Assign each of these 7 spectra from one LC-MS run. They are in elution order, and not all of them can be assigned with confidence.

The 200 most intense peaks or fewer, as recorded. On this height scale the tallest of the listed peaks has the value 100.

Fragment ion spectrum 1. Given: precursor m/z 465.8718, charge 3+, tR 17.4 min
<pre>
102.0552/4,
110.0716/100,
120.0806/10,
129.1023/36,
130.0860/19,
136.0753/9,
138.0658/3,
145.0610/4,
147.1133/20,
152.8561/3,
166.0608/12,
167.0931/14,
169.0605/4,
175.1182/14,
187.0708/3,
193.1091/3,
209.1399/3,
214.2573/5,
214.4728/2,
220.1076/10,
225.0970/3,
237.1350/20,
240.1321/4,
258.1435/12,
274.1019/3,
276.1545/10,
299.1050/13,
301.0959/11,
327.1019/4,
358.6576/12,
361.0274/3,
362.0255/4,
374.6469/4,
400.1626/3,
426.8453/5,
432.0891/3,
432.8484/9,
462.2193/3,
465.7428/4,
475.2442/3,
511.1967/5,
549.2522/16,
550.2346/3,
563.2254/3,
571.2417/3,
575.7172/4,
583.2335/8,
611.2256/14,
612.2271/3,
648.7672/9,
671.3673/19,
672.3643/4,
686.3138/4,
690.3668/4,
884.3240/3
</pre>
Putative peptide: VHM[Dioxidation]YFHSGEEK
Match probability: 90%
Chemical formula: C61H86N16O20S; Bonds covered: 9 of 10; Measured neutral mass: 1394.594 Da
Ion assignments:
* 102.0552 = imm. E
* 110.0716 = imm. H
* 120.0806 = imm. F
* 129.1023 = y1-18
* 130.0860 = y1-17
* 136.0753 = imm. Y
* 145.0610 = int SG
* 147.1133 = y1
* 169.0605 = int GE-18
* 187.0708 = int GE
* 209.1399 = a2
* 225.0970 = int HS
* 237.1350 = b2
* 258.1435 = y2-18
* 274.1019 = int SGE
* 276.1545 = y2
* 299.1050 = int M[Dioxidation]Y-28
* 301.0959 = int HM[Dioxidation]
* 327.1019 = int M[Dioxidation]Y
* 400.1626 = b3
* 432.8484 = y10^3
* 462.2193 = y4
* 549.2522 = y5
* 563.2254 = b4
* 571.2417 = y9-18^2
* 611.2256 = int HM[Dioxidation]YF
* 612.2271 = int HM[Dioxidation]YF isotope
* 648.7672 = y10^2
* 686.3138 = y6

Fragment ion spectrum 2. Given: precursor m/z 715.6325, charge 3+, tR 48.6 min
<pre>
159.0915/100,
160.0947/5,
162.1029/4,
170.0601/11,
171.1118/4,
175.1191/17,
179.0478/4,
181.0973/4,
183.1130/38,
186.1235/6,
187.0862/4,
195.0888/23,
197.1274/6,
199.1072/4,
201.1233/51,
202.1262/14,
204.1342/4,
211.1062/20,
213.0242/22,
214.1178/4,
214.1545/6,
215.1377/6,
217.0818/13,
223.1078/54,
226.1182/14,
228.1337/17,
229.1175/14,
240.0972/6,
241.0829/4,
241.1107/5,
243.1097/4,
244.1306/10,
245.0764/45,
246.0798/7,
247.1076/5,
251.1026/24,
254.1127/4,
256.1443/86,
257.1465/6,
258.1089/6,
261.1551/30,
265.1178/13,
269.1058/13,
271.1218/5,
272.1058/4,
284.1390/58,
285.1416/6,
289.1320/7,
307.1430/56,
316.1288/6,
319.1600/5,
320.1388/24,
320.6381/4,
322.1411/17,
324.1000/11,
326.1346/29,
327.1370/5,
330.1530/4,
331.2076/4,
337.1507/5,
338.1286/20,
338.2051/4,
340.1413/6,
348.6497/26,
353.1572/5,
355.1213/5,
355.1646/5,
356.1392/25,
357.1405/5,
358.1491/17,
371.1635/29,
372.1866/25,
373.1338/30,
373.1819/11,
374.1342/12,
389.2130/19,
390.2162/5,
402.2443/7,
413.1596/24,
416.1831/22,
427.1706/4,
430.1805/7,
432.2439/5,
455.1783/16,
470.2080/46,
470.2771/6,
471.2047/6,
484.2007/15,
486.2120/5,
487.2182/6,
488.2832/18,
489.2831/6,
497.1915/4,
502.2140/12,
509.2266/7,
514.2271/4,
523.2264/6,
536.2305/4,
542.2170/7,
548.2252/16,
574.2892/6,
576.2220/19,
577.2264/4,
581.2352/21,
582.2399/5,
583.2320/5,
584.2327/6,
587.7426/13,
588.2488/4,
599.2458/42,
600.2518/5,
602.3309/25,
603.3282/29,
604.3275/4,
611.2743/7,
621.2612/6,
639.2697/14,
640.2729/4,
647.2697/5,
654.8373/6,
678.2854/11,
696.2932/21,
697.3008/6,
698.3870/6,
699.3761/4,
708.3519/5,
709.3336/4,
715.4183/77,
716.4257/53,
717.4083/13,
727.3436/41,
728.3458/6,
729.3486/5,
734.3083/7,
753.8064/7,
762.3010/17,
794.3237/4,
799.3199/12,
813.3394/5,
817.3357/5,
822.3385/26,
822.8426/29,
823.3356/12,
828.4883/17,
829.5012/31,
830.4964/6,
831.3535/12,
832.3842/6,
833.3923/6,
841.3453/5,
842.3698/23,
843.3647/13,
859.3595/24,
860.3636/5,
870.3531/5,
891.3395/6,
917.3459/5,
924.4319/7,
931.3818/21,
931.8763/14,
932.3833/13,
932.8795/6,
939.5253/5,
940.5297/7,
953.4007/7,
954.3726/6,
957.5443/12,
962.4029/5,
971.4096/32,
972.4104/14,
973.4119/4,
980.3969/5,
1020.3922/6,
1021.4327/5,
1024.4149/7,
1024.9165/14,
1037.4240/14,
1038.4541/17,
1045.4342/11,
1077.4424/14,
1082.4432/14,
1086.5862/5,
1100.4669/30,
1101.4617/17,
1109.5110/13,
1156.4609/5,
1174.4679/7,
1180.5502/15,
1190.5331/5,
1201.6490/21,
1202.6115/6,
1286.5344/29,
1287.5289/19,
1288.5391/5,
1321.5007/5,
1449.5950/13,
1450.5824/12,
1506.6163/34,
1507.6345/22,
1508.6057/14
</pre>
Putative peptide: PWSMHGYWEEDKEYC[Carbamidomethyl]K
Match probability: 99%
Chemical formula: C97H129N23O29S2; Bonds covered: 13 of 15; Measured neutral mass: 2143.876 Da
Ion assignments:
* 159.0915 = imm. W
* 160.0947 = imm. W isotope
* 195.0888 = int HG
* 217.0818 = int ED-28
* 241.1107 = int MH-28
* 244.1306 = int DK
* 245.0764 = int ED
* 246.0798 = int ED isotope
* 256.1443 = a2
* 257.1465 = a2 isotope
* 269.1058 = int MH
* 284.1390 = b2
* 285.1416 = b2 isotope
* 289.1320 = y2-18
* 307.1430 = y2
* 316.1288 = int WE
* 320.1388 = b5^2
* 320.6381 = b5^2 isotope
* 324.1000 = int YC[Carbamidomethyl]
* 338.1286 = int SMH-18
* 348.6497 = b6^2
* 353.1572 = b3-18
* 356.1392 = int SMH
* 357.1405 = int SMH isotope
* 358.1491 = int HGY
* 413.1596 = int SMHG
* 430.1805 = b7^2
* 470.2080 = y3
* 484.2007 = b4-18
* 486.2120 = y7^2
* 502.2140 = b4
* 523.2264 = b8^2
* 536.2305 = int DKEY
* 542.2170 = y8-17^2
* 581.2352 = y4-18
* 582.2399 = y4-18 isotope
* 587.7426 = b9^2
* 588.2488 = b9^2 isotope
* 599.2458 = y4
* 600.2518 = y4 isotope
* 611.2743 = a5
* 621.2612 = b5-18
* 639.2697 = b5
* 640.2729 = b5 isotope
* 678.2854 = b6-18
* 696.2932 = b6
* 697.3008 = b6 isotope
* 709.3336 = y5-18
* 727.3436 = y5
* 728.3458 = y5 isotope
* 729.3486 = y5 2nd isotope
* 753.8064 = y11^2
* 813.3394 = y12-18^2
* 822.3385 = y12^2
* 822.8426 = y12^2 isotope
* 841.3453 = b7-18
* 842.3698 = y6
* 859.3595 = b7
* 860.3636 = b7 isotope
* 931.3818 = y14^2
* 931.8763 = y14^2 isotope
* 932.3833 = y14^2 2nd isotope
* 932.8795 = y14^2 3rd isotope
* 953.4007 = y7-18
* 971.4096 = y7
* 972.4104 = y7 isotope
* 973.4119 = y7 2nd isotope
* 1024.4149 = y15^2
* 1024.9165 = y15^2 isotope
* 1045.4342 = b8
* 1082.4432 = y8-18
* 1100.4669 = y8
* 1101.4617 = y8 isotope
* 1156.4609 = b9-18
* 1174.4679 = b9
* 1286.5344 = y9
* 1287.5289 = y9 isotope
* 1288.5391 = y9 2nd isotope
* 1449.5950 = y10
* 1506.6163 = y11

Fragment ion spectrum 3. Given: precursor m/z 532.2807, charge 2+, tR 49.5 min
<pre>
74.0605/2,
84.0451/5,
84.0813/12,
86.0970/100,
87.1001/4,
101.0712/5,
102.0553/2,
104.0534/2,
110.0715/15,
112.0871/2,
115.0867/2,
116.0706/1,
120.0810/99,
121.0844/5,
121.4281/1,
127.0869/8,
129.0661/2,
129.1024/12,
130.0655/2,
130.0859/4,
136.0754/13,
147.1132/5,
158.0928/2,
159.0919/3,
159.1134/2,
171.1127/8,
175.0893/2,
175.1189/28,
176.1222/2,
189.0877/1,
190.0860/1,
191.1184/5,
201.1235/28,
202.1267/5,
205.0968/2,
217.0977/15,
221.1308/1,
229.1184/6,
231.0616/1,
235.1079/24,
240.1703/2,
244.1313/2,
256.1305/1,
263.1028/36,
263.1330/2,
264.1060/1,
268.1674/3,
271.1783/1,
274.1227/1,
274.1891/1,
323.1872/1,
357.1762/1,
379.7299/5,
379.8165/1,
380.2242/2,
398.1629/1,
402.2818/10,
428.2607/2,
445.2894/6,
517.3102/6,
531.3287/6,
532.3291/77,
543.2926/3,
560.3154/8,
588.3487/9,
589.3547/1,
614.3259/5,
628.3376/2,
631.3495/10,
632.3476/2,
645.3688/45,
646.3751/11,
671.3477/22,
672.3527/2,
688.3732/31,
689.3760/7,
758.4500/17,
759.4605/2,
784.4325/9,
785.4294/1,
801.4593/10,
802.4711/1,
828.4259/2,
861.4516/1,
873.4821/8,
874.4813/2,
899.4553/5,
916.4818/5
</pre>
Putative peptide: FDIGADK[Carbamyl]VR
Match probability: 90%
Chemical formula: C46H74N14O15; Bonds covered: 8 of 8; Measured neutral mass: 1062.547 Da
Ion assignments:
* 86.0970 = imm. L/I
* 87.1001 = imm. L/I isotope
* 101.0712 = int GA-28
* 112.0871 = imm. R-17
* 120.0810 = imm. F
* 121.0844 = imm. F isotope
* 129.0661 = int GA
* 158.0928 = y1-17
* 171.1127 = int IG
* 175.1189 = y1
* 176.1222 = y1 isotope
* 201.1235 = int DI-28
* 202.1267 = int DI-28 isotope
* 229.1184 = int DI
* 235.1079 = a2
* 263.1028 = b2
* 264.1060 = b2 isotope
* 271.1783 = int K[Carbamyl]V
* 274.1891 = y2
* 357.1762 = int DIGA
* 428.2607 = y3-17
* 445.2894 = y3
* 543.2926 = y4-17
* 560.3154 = y4
* 614.3259 = y5-17
* 631.3495 = y5
* 632.3476 = y5 isotope
* 671.3477 = y6-17
* 672.3527 = y6-17 isotope
* 688.3732 = y6
* 689.3760 = y6 isotope
* 784.4325 = y7-17
* 785.4294 = y7-17 isotope
* 801.4593 = y7
* 899.4553 = y8-17
* 916.4818 = y8

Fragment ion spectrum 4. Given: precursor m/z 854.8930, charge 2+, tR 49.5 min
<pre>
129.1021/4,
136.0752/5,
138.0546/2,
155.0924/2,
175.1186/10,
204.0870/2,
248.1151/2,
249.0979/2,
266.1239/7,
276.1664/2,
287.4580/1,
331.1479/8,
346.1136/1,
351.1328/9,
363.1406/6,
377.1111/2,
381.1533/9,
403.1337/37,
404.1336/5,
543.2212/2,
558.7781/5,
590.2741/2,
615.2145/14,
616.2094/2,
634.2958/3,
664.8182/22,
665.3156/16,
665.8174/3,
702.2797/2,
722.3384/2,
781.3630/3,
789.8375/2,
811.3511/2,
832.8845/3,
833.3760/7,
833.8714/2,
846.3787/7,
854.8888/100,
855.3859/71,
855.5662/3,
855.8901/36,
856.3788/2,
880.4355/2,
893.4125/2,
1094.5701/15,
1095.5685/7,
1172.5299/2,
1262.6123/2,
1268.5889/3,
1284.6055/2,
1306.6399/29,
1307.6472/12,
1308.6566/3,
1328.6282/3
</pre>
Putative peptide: HQDPDITVFPTC[Carbamidomethyl]TR plus a sodium ion in place of a proton (+21.982 Da), site not determined
Match probability: 90%
Measured neutral mass: 1707.771 Da
Ion assignments:
* 175.1186 = y1
* 248.1151 = b2-18
* 249.0979 = b2-17
* 266.1239 = b2
* 276.1664 = y2
* 403.1337 = b3
* 404.1336 = b3 isotope
* 615.2145 = b5
* 634.2958 = y5
* 722.3384 = y12^2
* 781.3630 = y6
* 846.3787 = parent-17^2
* 854.8888 = parent^2
* 855.3859 = parent^2 isotope
* 855.8901 = parent^2 2nd isotope
* 880.4355 = y7
* 1094.5701 = y9
* 1095.5685 = y9 isotope
* 1172.5299 = b10
* 1306.6399 = y11
* 1307.6472 = y11 isotope
* 1308.6566 = y11 2nd isotope

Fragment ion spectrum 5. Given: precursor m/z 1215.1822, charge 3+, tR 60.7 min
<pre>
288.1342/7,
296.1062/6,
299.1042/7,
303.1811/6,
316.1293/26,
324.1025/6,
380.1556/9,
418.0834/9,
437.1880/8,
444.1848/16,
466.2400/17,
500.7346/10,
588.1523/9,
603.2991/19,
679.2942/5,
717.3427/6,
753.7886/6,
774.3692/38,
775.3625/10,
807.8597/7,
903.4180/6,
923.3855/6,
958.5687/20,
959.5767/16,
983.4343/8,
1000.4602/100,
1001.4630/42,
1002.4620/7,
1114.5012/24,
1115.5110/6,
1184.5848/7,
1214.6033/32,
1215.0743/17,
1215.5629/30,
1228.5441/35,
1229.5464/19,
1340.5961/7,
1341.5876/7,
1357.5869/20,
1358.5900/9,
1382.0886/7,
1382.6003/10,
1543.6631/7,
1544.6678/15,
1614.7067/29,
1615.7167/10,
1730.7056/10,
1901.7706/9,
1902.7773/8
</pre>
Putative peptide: WEQC[Carbamidomethyl]YLSADVM[Oxidation]KDVGDDAWENNPEGNHYQR isolated at M+1
Match probability: 99%
Chemical formula: C155H220N44O55S2; Bonds covered: 16 of 29; Measured neutral mass: 3642.525 Da (M+1 peak)
Ion assignments:
* 288.1342 = a2
* 296.1062 = int C[Carbamidomethyl]Y-28
* 303.1811 = y2
* 316.1293 = b2
* 324.1025 = int C[Carbamidomethyl]Y
* 437.1880 = int C[Carbamidomethyl]YL
* 444.1848 = b3
* 466.2400 = y3
* 500.7346 = y8^2
* 603.2991 = y4
* 679.2942 = y11^2
* 717.3427 = y5
* 774.3692 = y6
* 807.8597 = y13^2
* 903.4180 = y7
* 983.4343 = y8-17
* 1000.4602 = y8
* 1001.4630 = y8 isotope
* 1002.4620 = y8 2nd isotope
* 1114.5012 = y9
* 1115.5110 = y9 isotope
* 1228.5441 = y10
* 1229.5464 = y10 isotope
* 1357.5869 = y11
* 1358.5900 = y11 isotope
* 1382.0886 = y24^2
* 1382.6003 = y24^2 isotope
* 1543.6631 = y12
* 1544.6678 = y12 isotope
* 1614.7067 = y13
* 1615.7167 = y13 isotope
* 1901.7706 = y16
* 1902.7773 = y16 isotope

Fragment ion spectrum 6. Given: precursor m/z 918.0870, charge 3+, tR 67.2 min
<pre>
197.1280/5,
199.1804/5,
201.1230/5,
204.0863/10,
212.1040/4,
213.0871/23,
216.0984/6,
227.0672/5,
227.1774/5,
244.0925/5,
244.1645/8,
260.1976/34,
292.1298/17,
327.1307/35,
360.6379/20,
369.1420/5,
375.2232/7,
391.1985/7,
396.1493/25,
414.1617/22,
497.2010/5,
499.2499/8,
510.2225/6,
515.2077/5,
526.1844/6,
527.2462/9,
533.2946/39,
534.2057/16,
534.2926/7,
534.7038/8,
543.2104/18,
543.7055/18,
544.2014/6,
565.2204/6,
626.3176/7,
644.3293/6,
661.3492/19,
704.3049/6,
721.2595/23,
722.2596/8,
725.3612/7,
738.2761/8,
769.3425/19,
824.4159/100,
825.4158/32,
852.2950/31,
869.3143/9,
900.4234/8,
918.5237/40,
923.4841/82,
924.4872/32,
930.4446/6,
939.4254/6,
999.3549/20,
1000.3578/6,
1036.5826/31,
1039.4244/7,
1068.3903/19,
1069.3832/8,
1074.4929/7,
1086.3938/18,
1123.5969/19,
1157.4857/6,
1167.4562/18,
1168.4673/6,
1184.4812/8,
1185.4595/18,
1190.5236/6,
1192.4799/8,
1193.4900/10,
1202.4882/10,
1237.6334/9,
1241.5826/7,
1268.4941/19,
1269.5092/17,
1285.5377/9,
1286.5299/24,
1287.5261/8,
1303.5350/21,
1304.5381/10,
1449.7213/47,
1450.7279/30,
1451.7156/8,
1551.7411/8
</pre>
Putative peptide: QDGGGEH[Carbamidomethyl]MFSVTPDNSLVYQSADLK
Match probability: 70%
Could also be: something unlisted 30%
Measured neutral mass: 2751.239 Da
Ion assignments:
* 201.1230 = int VT
* 213.0871 = int PD
* 216.0984 = a2
* 227.0672 = b2-17
* 244.0925 = b2
* 260.1976 = y2
* 292.1298 = int YQ
* 327.1307 = int PDN
* 360.6379 = b7-18^2
* 375.2232 = y3
* 391.1985 = int VYQ
* 414.1617 = int PDNS
* 526.1844 = b6-18
* 527.2462 = int PDNSL
* 533.2946 = y5
* 543.2104 = b10-18^2
* 543.7055 = b10-17^2
* 626.3176 = int PDNSLV
* 644.3293 = y6-17
* 661.3492 = y6
* 721.2595 = b7-17
* 722.2596 = b7-17 isotope
* 725.3612 = y13^2
* 738.2761 = b7
* 824.4159 = y7
* 825.4158 = y7 isotope
* 852.2950 = b8-17
* 869.3143 = b8
* 923.4841 = y8
* 924.4872 = y8 isotope
* 999.3549 = b9-17
* 1000.3578 = b9-17 isotope
* 1036.5826 = y9
* 1086.3938 = b10-17
* 1123.5969 = y10
* 1184.4812 = b11-18
* 1185.4595 = b11-17
* 1202.4882 = b11
* 1237.6334 = y11
* 1285.5377 = b12-18
* 1303.5350 = b12
* 1304.5381 = b12 isotope
* 1449.7213 = y13
* 1450.7279 = y13 isotope

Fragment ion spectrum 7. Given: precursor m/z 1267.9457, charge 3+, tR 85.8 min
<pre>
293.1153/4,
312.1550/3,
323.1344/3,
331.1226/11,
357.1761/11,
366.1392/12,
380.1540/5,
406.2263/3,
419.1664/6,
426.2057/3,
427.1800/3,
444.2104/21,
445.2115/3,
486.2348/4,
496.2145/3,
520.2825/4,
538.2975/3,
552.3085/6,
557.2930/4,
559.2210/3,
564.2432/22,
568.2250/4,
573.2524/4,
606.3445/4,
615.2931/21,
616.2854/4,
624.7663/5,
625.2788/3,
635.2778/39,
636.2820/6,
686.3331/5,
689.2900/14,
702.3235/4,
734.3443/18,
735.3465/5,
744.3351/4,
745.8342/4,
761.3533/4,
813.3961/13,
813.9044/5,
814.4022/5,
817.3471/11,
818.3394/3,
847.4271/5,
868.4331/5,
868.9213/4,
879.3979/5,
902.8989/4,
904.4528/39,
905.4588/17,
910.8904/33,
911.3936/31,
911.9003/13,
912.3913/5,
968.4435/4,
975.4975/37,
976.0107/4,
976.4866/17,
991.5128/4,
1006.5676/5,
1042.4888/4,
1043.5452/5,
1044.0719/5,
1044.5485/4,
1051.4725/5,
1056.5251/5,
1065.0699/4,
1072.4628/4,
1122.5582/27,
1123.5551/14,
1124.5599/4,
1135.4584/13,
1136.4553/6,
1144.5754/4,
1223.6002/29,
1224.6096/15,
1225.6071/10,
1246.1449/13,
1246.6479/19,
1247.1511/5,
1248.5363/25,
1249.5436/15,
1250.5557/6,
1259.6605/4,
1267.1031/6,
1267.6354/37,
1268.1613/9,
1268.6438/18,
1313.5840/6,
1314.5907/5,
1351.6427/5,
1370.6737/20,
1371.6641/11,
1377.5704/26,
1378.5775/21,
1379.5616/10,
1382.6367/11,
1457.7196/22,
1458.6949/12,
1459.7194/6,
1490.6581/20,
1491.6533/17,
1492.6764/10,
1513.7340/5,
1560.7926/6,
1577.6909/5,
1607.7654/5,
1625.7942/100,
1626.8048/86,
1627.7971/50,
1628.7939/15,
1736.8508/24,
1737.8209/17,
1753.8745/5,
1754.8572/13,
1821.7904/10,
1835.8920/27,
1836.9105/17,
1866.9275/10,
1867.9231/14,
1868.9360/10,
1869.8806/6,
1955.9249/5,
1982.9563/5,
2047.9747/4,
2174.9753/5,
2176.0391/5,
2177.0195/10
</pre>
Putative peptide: DRM[Oxidation]PVSDC[Carbamidomethyl]SALELSNEIIQPASFTFAGLVAC[Carbamidomethyl]QEK isolated at M+2
Match probability: 98%
Chemical formula: C162H259N43O56S3; Bonds covered: 23 of 33; Measured neutral mass: 3800.815 Da (M+2 peak)
Ion assignments:
* 331.1226 = int SNE
* 357.1761 = int NEI
* 419.1664 = b3
* 444.2104 = y8-17^2
* 559.2210 = b10-18^2
* 564.2432 = y4
* 568.2250 = b10^2
* 615.2931 = b5
* 624.7663 = b11^2
* 635.2778 = y5
* 636.2820 = y5 isotope
* 689.2900 = b12^2
* 702.3235 = b6
* 734.3443 = y6
* 735.3465 = y6 isotope
* 745.8342 = b13^2
* 813.3961 = y15^2
* 813.9044 = y15^2 isotope
* 814.4022 = y15^2 2nd isotope
* 817.3471 = b7
* 847.4271 = y7
* 868.4331 = y16-18^2
* 868.9213 = y16-17^2
* 904.4528 = y8
* 905.4588 = y8 isotope
* 910.8904 = b16^2
* 911.3936 = b16^2 isotope
* 911.9003 = b16^2 2nd isotope
* 975.4975 = y9
* 1122.5582 = y10
* 1123.5551 = y10 isotope
* 1124.5599 = y10 2nd isotope
* 1135.4584 = b10
* 1136.4553 = b10 isotope
* 1223.6002 = y11
* 1224.6096 = y11 isotope
* 1225.6071 = y11 2nd isotope
* 1248.5363 = b11
* 1249.5436 = b11 isotope
* 1250.5557 = b11 2nd isotope
* 1370.6737 = y12
* 1377.5704 = b12
* 1378.5775 = b12 isotope
* 1457.7196 = y13
* 1490.6581 = b13
* 1491.6533 = b13 isotope
* 1577.6909 = b14
* 1607.7654 = y15-18
* 1625.7942 = y15
* 1626.8048 = y15 isotope
* 1627.7971 = y15 2nd isotope
* 1628.7939 = y15 3rd isotope
* 1736.8508 = y16-17
* 1753.8745 = y16
* 1866.9275 = y17
* 1867.9231 = y17 isotope
* 1868.9360 = y17 2nd isotope
* 2174.9753 = b19

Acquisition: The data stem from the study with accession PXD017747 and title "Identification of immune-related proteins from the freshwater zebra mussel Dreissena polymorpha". This sample is of Dreissena polymorpha origin. Protease used: trypsin. Which instrument? Q Exactive HF.